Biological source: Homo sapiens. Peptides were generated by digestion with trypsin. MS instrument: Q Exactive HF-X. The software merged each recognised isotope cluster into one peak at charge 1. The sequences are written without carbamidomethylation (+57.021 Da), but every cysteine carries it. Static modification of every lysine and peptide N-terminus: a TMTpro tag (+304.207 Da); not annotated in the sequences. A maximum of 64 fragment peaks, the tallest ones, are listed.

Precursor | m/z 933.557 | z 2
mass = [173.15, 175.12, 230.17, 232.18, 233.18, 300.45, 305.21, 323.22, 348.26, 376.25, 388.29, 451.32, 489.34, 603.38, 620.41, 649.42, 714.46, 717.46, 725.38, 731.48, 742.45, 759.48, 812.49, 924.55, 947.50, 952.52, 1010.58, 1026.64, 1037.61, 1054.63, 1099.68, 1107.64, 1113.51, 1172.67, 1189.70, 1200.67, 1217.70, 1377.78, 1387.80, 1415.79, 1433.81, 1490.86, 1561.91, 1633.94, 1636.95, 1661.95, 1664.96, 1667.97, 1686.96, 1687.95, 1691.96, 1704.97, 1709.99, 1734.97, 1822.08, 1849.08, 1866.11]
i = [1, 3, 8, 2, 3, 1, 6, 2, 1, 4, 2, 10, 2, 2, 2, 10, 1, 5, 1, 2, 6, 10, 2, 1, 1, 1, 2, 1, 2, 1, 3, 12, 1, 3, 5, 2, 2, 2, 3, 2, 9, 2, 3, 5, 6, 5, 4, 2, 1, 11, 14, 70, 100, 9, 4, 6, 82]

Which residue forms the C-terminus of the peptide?
That is lysine (K).

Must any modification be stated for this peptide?
Modifications to report: none.

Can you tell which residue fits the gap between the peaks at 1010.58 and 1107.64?
A difference of 97.06 is observed; it matches proline (P), residue mass 97.05.

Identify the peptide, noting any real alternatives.
1. ALNRPPTYPTK (confidence 0.99)

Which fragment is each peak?
- 305.21: tag ion
- 348.26: a1
- 376.25: b1
- 451.32: y1
- 489.34: b2
- 603.38: b3
- 649.42: y3
- 731.48: a4
- 742.45: b4-NH3
- 759.48: b4
- 812.49: y4
- 924.55: prec-H2O++
- 1010.58: y6
- 1026.64: a7
- 1037.61: b7-NH3
- 1054.63: b7
- 1107.64: y7
- 1189.70: a8
- 1200.67: b8-NH3
- 1217.70: b8
- 1377.78: y9
- 1387.80: a10
- 1415.79: b10
- 1490.86: y10
- 1866.11: prec

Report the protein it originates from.
Eukaryotic translation initiation factor 5 (EIF5, P55010), residues 45 to 55.